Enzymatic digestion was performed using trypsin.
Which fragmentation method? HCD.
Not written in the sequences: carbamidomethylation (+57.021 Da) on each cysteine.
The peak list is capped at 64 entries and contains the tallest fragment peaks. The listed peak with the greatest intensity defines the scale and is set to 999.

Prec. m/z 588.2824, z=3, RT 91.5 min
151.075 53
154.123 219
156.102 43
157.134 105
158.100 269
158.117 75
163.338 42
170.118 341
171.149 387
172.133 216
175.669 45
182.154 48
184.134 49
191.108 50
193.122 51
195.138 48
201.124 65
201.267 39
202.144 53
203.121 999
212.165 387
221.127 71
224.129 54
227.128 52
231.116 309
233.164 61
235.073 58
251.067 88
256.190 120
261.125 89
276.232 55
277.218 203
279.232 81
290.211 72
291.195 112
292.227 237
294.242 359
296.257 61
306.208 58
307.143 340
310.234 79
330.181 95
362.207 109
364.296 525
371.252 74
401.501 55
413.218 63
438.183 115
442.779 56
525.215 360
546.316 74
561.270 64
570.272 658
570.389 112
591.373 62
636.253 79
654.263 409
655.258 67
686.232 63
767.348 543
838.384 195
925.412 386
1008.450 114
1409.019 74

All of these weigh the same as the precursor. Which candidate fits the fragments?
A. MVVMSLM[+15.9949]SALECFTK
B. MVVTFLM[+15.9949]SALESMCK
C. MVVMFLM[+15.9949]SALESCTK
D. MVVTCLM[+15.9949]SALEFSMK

B; MVVTFLM[+15.9949]SALESMCK.

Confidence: 0.99
Matched peaks: 203.121 a2 | 231.116 b2 | 307.143 y2 | 330.181 b3 | 362.207 int. TFL | 413.218 b4-H2O | 438.183 y3 | 525.215 y4 | 636.253 y5-H2O | 654.263 y5 | 767.348 y6 | 838.384 y7 | 925.412 y8 | 1008.450 y9-CH4SO